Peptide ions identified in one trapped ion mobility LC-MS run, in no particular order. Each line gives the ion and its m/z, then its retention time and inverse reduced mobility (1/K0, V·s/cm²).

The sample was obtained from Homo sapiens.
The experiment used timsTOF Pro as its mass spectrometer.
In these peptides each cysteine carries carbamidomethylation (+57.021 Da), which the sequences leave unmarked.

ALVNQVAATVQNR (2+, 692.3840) RT 48.7 min; 1/K0 = 0.977
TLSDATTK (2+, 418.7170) RT 7.0 min; 1/K0 = 0.758
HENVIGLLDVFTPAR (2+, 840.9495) RT 84.5 min; 1/K0 = 1.092
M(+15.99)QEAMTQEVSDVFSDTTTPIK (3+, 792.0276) RT 66.5 min; 1/K0 = 1.002
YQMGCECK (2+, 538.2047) RT 18.5 min; 1/K0 = 0.844
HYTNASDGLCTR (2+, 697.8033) RT 20.5 min; 1/K0 = 0.977
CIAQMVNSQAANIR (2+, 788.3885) RT 49.3 min; 1/K0 = 1.028
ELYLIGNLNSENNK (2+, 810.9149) RT 63.5 min; 1/K0 = 1.055
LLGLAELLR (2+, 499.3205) RT 83.8 min; 1/K0 = 0.861
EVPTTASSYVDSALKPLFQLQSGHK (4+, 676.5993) RT 83.4 min; 1/K0 = 0.915
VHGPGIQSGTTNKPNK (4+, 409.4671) RT 15.0 min; 1/K0 = 0.759
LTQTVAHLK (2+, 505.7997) RT 21.9 min; 1/K0 = 0.877
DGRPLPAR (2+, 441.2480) RT 14.0 min; 1/K0 = 0.786
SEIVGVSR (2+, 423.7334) RT 26.3 min; 1/K0 = 0.781
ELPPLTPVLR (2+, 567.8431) RT 66.6 min; 1/K0 = 0.887
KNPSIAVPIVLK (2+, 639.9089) RT 56.1 min; 1/K0 = 0.978
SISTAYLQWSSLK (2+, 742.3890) RT 70.5 min; 1/K0 = 0.995
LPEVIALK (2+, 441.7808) RT 56.3 min; 1/K0 = 0.794
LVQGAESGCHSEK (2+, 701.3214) RT 9.6 min; 1/K0 = 1.002
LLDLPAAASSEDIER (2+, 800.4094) RT 63.7 min; 1/K0 = 1.050
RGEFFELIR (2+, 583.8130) RT 58.4 min; 1/K0 = 0.905
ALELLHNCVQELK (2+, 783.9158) RT 54.0 min; 1/K0 = 1.072
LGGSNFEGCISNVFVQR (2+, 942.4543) RT 71.6 min; 1/K0 = 1.127
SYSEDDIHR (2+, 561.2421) RT 19.7 min; 1/K0 = 0.870
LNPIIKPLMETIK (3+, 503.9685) RT 67.9 min; 1/K0 = 0.810
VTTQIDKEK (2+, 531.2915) RT 11.6 min; 1/K0 = 0.883
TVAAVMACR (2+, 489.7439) RT 29.8 min; 1/K0 = 0.834